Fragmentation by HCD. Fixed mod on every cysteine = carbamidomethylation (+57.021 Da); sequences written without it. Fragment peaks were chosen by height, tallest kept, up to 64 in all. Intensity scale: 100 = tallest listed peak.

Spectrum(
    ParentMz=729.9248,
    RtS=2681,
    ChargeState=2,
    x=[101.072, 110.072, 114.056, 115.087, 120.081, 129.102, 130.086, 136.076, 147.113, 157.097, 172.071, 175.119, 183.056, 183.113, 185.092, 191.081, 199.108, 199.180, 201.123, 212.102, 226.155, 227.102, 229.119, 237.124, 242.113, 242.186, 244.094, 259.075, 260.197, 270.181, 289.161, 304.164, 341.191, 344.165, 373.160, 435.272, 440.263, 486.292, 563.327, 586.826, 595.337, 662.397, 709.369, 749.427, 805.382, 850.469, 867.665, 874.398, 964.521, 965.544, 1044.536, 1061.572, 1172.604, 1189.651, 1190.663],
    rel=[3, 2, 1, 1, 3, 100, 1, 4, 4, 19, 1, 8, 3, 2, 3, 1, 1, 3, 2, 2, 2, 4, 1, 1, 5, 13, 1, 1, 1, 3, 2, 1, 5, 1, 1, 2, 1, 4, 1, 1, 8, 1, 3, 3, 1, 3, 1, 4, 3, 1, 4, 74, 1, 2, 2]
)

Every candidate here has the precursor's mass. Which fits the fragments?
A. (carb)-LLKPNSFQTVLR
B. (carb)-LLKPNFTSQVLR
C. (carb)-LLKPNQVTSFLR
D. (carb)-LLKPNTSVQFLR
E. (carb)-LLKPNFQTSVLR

D
Matching b and y ions: 8 for A, 8 for B, 9 for C, 12 for D and 8 for E.

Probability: 0.99
Annotation:
Imm-Q	101.072
Imm-F	120.081
a(1)	129.102
b(1)	157.097
y(1)	175.119
internal PN	212.102
internal KP	226.155
a(2)	242.186
b(2)	270.181
y(3)	435.272
y(4)	563.327
y(10)-17^2	586.826
y(10)^2	595.337
y(5)	662.397
y(6)	749.427
y(7)	850.469
y(8)	964.521
y(9)-17	1044.536
y(9)	1061.572
y(10)	1189.651
y(10) iso1	1190.663